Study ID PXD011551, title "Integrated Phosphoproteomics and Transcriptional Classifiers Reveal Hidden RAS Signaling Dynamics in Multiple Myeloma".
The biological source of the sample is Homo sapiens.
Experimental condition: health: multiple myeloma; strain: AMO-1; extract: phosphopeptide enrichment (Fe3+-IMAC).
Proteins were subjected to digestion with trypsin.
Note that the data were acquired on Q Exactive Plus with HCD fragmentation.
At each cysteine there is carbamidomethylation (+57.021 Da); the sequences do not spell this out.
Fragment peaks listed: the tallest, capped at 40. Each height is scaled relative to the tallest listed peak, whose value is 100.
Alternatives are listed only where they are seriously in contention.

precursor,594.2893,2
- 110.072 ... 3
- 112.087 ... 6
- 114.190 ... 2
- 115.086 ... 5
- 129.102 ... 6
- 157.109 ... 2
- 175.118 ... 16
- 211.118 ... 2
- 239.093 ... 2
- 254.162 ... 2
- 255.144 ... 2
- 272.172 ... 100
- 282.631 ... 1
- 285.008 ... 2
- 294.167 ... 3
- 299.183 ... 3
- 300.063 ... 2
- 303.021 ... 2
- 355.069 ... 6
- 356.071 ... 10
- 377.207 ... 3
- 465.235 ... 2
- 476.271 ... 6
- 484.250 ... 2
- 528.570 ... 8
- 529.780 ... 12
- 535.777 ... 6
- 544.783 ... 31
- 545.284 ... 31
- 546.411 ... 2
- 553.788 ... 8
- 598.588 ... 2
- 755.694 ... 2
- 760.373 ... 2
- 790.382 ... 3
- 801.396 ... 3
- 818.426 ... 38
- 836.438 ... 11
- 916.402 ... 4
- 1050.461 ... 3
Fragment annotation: immonium H 110.072, immonium R-NH3 112.087, y1-H2O 157.109, y1 175.118, y2-H2O 254.162, y2-NH3 255.144, y2 272.172, b2 294.167, b3-H3PO4 377.207, b4-H3PO4 476.271, b8-H3PO4 818.426, b8 916.402
Best hit: RHT[Phospho]VGVADPR [99%]
Modified residues: phosphorylation on T3
Molecular formula: C46H79N18O17P
Calculated mass: 1186.5608 Da
Precursor error: +2.7 ppm
Explained intensity: 52%
Bond coverage: 3 of 9
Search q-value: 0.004
From protein: Serine/threonine-protein kinase SIK3 (SIK3, Q9Y2K2)
Measured neutral mass: 1186.564 Da
Order not fixed by the main ion series: R1-H2, T3-D8